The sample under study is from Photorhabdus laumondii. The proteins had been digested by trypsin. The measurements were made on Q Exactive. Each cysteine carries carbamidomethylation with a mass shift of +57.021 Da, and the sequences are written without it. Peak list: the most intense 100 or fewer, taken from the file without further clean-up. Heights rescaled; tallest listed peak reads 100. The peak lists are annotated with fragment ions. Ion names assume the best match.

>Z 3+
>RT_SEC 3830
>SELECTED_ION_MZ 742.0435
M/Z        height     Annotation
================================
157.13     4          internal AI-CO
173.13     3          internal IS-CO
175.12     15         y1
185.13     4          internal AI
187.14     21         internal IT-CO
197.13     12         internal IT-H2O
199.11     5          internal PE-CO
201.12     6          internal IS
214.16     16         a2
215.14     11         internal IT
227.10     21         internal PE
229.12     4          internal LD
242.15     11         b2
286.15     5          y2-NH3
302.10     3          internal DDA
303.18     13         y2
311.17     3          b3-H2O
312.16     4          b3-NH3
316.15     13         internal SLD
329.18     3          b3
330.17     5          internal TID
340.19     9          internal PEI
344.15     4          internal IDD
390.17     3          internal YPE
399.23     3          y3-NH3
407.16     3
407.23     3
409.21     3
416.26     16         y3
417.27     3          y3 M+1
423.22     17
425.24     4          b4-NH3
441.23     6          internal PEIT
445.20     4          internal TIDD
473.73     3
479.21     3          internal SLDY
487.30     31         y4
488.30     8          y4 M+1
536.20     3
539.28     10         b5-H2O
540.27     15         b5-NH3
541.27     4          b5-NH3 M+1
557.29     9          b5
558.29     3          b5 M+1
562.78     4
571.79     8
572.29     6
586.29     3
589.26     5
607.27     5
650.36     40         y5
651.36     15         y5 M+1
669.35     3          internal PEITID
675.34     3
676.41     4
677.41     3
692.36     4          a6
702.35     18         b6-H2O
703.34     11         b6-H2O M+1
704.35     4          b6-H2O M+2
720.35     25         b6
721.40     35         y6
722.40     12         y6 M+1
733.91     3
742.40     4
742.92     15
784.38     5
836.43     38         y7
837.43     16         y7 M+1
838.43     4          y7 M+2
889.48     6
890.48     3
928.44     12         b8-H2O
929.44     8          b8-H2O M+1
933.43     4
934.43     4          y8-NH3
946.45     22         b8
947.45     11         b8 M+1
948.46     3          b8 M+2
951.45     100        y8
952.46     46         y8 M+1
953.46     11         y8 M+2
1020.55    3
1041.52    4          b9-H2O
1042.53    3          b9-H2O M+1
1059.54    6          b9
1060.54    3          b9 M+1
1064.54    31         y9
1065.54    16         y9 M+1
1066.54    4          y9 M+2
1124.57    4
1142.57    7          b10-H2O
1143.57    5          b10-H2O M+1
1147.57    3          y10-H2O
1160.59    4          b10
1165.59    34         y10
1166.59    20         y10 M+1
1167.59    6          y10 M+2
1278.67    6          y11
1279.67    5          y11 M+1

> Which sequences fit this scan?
{"QISLDYPEITIDDAYAIQR": 0.99}

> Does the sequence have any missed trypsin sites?
Zero.

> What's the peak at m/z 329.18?
Peak at m/z 329.18, assigned b3: the first 3 residues (QIS), charge 1+.